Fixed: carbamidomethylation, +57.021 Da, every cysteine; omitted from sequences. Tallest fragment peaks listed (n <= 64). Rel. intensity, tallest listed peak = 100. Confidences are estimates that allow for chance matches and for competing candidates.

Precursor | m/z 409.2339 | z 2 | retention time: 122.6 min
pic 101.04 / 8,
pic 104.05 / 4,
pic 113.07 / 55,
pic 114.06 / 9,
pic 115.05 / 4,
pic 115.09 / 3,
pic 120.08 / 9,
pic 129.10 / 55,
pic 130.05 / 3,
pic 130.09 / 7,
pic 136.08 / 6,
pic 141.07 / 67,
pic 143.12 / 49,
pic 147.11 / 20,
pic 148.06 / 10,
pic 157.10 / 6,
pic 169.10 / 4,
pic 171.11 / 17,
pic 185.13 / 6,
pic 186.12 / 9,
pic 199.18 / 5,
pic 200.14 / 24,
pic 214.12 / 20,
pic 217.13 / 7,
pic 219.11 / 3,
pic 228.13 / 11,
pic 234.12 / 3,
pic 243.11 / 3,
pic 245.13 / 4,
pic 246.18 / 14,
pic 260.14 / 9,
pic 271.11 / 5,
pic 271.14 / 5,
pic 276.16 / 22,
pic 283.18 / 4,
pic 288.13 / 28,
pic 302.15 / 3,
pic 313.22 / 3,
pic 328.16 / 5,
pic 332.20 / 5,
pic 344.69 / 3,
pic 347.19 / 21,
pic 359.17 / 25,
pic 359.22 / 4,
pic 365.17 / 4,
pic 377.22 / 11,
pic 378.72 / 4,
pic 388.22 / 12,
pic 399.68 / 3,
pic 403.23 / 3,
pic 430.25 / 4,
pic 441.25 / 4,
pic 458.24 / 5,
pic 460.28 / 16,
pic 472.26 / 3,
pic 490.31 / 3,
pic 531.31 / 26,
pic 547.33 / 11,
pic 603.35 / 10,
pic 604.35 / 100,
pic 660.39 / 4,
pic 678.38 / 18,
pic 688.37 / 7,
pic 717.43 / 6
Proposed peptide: (+43.01)-GLGGIMVK, 99%
Mods: carbamylation on the N-terminus
Elemental formula: C35H64N10O10S
Mass error: +0.6 ppm
Intensity explained: 39%
Bonds covered: 7 of 7
Source protein: Metastasis-associated protein MTA2 (MTA2, O94776)
Protein positions: 552-559
Protein's organism: Homo sapiens
Stretches of unproven order: none
Fragment annotation: 147.11 -> y(1) | 246.18 -> y(2) | 377.22 -> y(3) | 490.31 -> y(4) | 547.33 -> y(5) | 604.35 -> y(6) | 717.43 -> y(7) | 359.22 -> y(7)(2+) | 101.04 -> b(1) | 214.12 -> b(2) | 271.14 -> b(3) | 328.16 -> b(4) | 441.25 -> b(5) | 129.10 -> y(1)-H2O | 130.09 -> y(1)-NH3 | 186.12 -> a(2) | 228.13 -> internal LGG | 302.15 -> internal GIM | 359.17 -> internal GGIM | 104.05 -> immonium M

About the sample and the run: The sample material stems from Homo sapiens. The sample: material: cells; strain: 143B.TK- and its rho0 derivative (mixed); method: SILAC labelling, Q Exactive; silac mix: rho0 cells versus parental 143B.TK- cells. The protein sample was treated with trypsin for digestion. Fragmentation = HCD.